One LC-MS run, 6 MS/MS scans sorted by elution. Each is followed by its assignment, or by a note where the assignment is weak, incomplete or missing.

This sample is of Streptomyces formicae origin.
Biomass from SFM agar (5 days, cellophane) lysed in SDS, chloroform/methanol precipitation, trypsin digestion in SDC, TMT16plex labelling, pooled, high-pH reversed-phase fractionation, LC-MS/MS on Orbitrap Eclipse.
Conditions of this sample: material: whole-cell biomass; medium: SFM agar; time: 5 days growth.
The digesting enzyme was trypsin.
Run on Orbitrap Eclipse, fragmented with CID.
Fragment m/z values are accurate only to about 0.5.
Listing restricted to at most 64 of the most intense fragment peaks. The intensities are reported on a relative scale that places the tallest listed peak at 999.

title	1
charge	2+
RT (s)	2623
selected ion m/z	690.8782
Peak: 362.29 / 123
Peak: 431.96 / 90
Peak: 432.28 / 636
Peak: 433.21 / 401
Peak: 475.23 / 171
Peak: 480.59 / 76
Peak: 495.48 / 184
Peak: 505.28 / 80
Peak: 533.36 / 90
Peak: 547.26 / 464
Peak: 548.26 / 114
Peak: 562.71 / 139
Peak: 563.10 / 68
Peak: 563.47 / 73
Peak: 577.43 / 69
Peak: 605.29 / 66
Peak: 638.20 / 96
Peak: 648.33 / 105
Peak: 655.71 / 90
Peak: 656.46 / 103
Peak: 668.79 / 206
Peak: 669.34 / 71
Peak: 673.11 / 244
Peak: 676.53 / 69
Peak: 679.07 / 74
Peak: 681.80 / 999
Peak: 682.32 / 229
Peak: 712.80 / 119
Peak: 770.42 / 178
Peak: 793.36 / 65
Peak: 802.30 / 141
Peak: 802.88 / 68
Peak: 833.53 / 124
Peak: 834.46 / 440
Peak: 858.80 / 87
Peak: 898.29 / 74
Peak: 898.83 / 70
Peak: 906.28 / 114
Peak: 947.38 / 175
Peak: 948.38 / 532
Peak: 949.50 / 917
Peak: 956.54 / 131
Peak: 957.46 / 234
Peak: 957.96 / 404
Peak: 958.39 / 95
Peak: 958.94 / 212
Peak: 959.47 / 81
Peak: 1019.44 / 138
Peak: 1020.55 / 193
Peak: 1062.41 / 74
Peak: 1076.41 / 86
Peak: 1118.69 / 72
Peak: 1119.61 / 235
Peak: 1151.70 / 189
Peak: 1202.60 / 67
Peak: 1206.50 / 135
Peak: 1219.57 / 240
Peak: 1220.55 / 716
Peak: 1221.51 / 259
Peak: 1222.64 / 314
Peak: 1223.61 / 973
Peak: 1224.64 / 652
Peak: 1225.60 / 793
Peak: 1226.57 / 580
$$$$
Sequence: [TMTpro]-GLTQEDAVSR isolated at M+1
How sure: probable, 90%
Other candidates: [TMTpro]-GLTQ[Deamidated]EDAVSR, unlikely, 10%
The 1 Da shift has two readings: isotope or deamidation.
Identified fragments, taking the likeliest candidate:
mz,ion
681.80,precursor-H2O²⁺
432.28,y4
948.38,b6
547.26,y5
475.23,b2
1019.44,b7
833.53,b5
362.29,b1
1118.69,b8

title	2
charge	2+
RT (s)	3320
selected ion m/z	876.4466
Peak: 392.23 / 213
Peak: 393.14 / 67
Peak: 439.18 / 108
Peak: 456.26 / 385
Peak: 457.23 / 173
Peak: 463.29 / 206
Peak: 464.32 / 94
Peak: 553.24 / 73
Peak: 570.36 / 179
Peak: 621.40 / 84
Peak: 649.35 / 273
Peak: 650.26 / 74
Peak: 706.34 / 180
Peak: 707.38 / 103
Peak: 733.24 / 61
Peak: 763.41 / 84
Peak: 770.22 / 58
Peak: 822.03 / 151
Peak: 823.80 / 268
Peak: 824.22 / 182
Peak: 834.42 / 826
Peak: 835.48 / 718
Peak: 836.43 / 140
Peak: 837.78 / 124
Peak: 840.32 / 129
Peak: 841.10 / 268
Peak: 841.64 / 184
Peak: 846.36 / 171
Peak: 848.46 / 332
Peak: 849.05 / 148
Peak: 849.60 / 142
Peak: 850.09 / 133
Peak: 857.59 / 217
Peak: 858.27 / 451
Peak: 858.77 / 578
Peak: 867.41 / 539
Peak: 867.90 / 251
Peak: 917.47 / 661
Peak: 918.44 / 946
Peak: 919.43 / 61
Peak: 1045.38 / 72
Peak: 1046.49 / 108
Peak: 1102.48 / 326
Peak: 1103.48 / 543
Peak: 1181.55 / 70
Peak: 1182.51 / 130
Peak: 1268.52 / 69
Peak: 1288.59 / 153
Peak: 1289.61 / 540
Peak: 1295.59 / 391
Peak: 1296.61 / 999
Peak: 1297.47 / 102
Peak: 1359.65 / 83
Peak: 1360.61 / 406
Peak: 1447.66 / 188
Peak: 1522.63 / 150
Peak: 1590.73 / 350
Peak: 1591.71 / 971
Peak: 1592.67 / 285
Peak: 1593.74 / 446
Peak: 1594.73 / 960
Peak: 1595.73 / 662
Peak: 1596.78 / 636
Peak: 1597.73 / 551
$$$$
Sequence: [TMTpro]-SAWGQPSYNPPSR isolated at M+1
How sure: confident, 99%
Other candidates: none in contention
Identified fragments:
mz,ion
834.42,b5
917.47,y8
867.41,precursor-H2O²⁺
1295.59,b9
456.26,y4
1102.48,y10
649.35,b3
867.90,precursor-NH3²⁺
392.23,b1
463.29,b2
706.34,b4
570.36,y5
1288.59,y11
439.18,y4-NH3
707.38,b4 13C
621.40,a3
1359.65,y12
650.26,b3 13C
553.24,y5-NH3
1045.38,y9
1181.55,b8
393.14,b1 13C
733.24,y6

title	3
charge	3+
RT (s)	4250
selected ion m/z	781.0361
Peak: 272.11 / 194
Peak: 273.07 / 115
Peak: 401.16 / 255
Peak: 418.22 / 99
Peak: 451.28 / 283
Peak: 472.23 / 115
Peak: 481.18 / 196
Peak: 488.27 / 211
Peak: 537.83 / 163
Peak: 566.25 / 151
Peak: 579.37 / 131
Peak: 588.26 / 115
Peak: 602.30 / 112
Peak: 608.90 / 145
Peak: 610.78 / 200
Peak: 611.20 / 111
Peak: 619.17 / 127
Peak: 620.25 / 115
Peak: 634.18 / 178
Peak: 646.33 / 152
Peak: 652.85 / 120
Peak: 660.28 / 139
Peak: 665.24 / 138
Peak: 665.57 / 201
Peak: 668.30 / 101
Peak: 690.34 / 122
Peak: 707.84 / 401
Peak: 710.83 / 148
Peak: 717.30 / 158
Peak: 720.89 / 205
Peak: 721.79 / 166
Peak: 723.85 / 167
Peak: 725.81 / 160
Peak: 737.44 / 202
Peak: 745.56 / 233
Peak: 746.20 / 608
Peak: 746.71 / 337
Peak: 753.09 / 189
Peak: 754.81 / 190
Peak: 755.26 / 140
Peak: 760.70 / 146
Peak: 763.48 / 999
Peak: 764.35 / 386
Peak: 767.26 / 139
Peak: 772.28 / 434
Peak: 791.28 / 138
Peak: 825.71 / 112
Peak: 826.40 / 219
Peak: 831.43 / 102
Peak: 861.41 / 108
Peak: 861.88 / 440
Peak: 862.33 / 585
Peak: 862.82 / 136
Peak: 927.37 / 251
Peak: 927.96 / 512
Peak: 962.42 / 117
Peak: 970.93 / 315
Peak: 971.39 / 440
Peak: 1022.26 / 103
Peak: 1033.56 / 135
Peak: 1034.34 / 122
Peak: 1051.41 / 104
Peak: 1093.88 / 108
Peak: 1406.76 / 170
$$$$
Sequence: [TMTpro]-VVTADGEGWAEC[Carbamidomethyl]AAMSEPR isolated at M+1
How sure: probable, 90%
Other candidates: none in contention
Identified fragments:
mz,ion
861.88,b14²⁺
772.28,b5-H2O
970.93,b16²⁺
401.16,y3
927.37,b15²⁺
488.27,y4
610.78,b9²⁺
272.11,y2
710.83,b11²⁺
1033.56,b8
619.17,y5
690.34,y6
825.71,b13²⁺

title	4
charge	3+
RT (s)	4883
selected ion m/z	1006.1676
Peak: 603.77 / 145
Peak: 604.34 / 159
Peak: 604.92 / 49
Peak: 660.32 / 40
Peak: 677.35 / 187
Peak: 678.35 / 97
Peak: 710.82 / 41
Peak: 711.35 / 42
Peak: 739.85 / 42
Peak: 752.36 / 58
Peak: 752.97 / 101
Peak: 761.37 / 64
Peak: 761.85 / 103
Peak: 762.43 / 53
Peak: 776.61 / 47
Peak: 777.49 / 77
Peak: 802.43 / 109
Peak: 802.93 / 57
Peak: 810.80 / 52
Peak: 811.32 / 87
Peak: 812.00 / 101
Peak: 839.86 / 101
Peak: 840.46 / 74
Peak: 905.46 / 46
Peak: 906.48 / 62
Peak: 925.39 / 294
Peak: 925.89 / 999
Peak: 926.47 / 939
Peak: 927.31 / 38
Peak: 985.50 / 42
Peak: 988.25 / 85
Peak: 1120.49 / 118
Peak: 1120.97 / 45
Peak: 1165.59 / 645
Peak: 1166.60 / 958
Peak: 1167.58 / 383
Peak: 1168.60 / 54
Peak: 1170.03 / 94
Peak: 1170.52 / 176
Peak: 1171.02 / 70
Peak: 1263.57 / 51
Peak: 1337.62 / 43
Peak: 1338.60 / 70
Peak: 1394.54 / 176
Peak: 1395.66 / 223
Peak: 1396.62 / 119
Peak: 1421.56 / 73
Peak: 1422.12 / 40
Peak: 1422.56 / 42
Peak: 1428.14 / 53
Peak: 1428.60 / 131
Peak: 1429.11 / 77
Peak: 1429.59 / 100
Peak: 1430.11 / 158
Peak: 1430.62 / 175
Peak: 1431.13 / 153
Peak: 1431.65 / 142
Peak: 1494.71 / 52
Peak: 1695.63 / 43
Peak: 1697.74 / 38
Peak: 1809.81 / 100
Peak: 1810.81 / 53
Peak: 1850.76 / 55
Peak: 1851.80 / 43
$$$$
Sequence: [TMTpro]-WADREEDITTVGGDPYEVGQVFAR isolated at M+2
How sure: likely, 70%
Other candidates: [TMTpro]-WADREEDITTVGGDPYEVGQ[Deamidated]VFAR isolated at M+1, unlikely, 20%
The 1 Da shift has two readings: isotope or deamidation.
Identified fragments, taking the likeliest candidate:
mz,ion
925.89,b14²⁺
1165.59,y10
677.35,y6 or b3
1394.54,y13
603.77,b7²⁺
1120.49,b17²⁺
761.85,b10²⁺
1170.03,y21²⁺ or b18²⁺
811.32,b11²⁺
1263.57,y11-NH3
776.61,y7
905.46,y8
1337.62,y12
1695.63,y16
710.82,b9²⁺

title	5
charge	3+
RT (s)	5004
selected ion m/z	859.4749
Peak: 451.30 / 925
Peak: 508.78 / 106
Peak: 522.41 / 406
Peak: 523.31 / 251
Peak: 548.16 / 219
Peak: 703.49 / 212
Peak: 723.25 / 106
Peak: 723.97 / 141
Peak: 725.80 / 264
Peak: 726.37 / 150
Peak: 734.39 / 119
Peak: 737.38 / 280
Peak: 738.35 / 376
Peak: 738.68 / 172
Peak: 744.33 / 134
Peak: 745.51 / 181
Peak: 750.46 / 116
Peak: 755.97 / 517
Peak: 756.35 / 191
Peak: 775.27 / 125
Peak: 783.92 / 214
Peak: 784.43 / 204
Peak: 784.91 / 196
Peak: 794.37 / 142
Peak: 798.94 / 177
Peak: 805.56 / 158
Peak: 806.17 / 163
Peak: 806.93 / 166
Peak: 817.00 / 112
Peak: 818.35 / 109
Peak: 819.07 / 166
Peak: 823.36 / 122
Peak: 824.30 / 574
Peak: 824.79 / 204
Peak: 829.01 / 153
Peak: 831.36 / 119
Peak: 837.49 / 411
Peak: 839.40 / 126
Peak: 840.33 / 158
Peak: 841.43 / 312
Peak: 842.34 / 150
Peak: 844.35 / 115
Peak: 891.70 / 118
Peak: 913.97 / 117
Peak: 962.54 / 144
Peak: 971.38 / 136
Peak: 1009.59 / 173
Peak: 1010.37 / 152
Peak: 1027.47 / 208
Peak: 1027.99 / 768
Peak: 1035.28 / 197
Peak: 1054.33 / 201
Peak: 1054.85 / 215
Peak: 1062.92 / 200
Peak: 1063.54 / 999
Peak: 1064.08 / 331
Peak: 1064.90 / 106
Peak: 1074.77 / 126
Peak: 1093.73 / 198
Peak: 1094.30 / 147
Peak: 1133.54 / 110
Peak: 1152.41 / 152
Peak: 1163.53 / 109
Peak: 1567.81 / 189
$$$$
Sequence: [TMTpro]-LEVVDSSQ[Deamidated]GTFVTASDLAK[TMTpro]
How sure: possible, 45%
Other candidates: [TMTpro]-LEVVDSSQGTFVTASDLAK[TMTpro] isolated at M+1, possible, 45%
The 1 Da shift has two readings: isotope or deamidation.
Identified fragments, taking the likeliest candidate:
mz,ion
1063.54,b18²⁺
451.30,y1
1027.99,b17²⁺
837.49,y5
522.41,y2
784.43,b12²⁺
1567.81,b12
745.51,b4
1009.59,y7
962.54,b16-H2O²⁺
971.38,b16²⁺
913.97,b15²⁺
750.46,y4
1163.53,b8

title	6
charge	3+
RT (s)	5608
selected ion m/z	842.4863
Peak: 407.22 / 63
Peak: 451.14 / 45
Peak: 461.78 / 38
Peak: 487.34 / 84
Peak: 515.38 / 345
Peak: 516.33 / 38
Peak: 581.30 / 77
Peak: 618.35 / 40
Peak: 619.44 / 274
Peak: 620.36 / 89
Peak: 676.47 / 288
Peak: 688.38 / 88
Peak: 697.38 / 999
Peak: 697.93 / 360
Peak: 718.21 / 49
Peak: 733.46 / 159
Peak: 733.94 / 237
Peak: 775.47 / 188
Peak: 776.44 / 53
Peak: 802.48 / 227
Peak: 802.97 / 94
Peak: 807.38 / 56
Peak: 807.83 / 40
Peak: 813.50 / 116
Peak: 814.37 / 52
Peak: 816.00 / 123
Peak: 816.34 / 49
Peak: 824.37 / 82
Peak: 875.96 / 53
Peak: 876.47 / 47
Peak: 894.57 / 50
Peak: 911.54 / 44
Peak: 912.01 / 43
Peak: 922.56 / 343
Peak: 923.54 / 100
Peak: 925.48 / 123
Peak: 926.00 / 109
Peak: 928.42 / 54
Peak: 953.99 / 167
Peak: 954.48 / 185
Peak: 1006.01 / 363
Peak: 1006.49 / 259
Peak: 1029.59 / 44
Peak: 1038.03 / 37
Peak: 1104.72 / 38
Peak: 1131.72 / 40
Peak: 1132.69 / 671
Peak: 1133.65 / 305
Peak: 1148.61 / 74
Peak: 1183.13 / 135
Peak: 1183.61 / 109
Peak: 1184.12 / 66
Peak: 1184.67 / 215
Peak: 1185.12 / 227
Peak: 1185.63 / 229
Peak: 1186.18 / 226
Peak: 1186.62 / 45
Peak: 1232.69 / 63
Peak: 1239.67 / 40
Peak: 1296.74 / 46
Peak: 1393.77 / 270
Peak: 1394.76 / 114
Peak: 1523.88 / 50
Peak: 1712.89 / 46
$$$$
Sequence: [TMTpro]-PLPYFPIPGPLTDHGPAK[TMTpro]
How sure: confident, 99%
Other candidates: none in contention
Identified fragments:
mz,ion
697.38,y11²⁺
1132.69,b7
1006.01,y16²⁺
515.38,b2
922.56,b5
1133.65,b7 13C
676.47,y4
619.44,y3
1393.77,y11
802.48,y13²⁺
775.47,b4
954.48,b15²⁺
925.48,b14²⁺
813.50,y5
1394.76,y11 13C
923.54,b5 13C
688.38,y11-H2O²⁺
487.34,a2
407.22,y5²⁺
928.42,y6
875.96,y14²⁺
776.44,b4 13C
814.37,y5 13C
894.57,a5
1296.74,y10
1712.89,b13
1029.59,y7
911.54,y6-NH3
1239.67,y9
461.78,b5²⁺
516.33,b2 13C
1104.72,a7
1038.03,b17²⁺